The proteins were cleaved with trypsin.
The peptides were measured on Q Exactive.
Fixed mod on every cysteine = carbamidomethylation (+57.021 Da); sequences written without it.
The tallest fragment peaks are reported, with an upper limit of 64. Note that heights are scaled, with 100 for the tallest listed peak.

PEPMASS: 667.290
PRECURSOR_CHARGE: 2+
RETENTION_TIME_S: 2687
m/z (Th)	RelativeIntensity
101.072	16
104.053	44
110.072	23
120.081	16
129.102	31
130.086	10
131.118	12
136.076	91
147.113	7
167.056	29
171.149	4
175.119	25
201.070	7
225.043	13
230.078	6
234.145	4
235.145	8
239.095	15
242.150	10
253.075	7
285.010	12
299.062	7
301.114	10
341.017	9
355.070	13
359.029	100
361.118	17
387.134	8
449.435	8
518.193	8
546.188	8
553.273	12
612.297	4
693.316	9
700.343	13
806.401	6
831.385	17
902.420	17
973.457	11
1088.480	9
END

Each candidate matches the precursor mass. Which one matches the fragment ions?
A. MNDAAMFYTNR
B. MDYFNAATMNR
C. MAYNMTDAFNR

Answer: A

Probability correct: 0.99
Labelled peaks:
104.053: M immonium
120.081: F immonium
136.076: Y immonium
175.119: y1
301.114: int(NDA)
361.118: b3
553.273: y4
700.343: y5
831.385: y6
902.420: y7
973.457: y8
1088.480: y9